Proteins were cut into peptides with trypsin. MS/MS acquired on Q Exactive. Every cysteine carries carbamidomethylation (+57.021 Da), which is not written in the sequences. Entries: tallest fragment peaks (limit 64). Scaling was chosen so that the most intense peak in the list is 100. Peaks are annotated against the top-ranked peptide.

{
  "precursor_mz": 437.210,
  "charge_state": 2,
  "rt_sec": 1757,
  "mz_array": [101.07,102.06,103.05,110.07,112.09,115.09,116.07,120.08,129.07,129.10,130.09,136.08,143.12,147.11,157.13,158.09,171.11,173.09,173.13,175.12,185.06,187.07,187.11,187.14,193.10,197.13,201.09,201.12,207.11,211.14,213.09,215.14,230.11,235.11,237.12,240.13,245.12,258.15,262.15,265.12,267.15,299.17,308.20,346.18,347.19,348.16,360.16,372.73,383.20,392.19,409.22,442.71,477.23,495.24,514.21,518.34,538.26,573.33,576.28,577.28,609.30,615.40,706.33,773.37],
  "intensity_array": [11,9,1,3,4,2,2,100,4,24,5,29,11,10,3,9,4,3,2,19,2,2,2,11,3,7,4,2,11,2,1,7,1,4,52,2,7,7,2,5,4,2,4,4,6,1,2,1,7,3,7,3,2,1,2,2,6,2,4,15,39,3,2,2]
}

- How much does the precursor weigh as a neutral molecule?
  872.405 Da, which is the difference m/z − 1.00728 multiplied by 2.

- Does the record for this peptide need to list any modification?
  No, none to report.

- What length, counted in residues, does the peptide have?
  7 amino acid residues.

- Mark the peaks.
    175.12 y1
  262.15 y2
  409.22 y3
  538.26 y4
  609.30 y5
  265.12 b2
  158.09 y1-NH3
  245.12 y2-NH3
  392.19 y3-NH3
  237.12 a2
  173.09 int. AE-CO
  201.09 int. AE
  207.11 int. YA-CO
  235.11 int. YA
  348.16 int. AEF
  102.06 E immonium
  112.09 R-NH3 immonium
  120.08 F immonium
  136.08 Y immonium

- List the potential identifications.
  TYAEFSR (0.99)